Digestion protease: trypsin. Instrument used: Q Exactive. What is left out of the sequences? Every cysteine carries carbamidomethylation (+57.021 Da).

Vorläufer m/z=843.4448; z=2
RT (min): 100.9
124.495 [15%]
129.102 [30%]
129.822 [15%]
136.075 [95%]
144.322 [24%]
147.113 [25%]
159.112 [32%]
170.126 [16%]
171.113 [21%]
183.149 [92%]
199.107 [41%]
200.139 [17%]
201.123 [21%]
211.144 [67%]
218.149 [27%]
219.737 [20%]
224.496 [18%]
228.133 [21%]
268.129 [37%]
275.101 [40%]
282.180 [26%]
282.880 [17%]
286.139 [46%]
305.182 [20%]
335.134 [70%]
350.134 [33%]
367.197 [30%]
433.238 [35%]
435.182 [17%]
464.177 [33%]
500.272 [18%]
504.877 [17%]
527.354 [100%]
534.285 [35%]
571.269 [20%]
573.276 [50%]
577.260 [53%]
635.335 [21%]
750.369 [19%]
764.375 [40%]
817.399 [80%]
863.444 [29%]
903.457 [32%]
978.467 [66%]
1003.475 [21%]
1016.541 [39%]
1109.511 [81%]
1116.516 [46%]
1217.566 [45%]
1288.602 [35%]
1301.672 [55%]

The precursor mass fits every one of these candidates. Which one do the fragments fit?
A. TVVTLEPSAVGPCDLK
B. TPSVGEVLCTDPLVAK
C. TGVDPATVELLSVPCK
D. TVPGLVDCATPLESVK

B. For the b and y ions, the match counts are 2 for A, 9 for B, 1 for C and 2 for D.

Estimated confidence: 99%
Assigned peaks: y1-18 129.102; y1 147.113; a2 171.113; b2 199.107; y2-18 200.139; y2-17 201.123; y2 218.149; b3-18 268.129; b3 286.139; b4-18 367.197; y5 527.354; b6 571.269; y8 903.457; y9 1016.541; y12 1301.672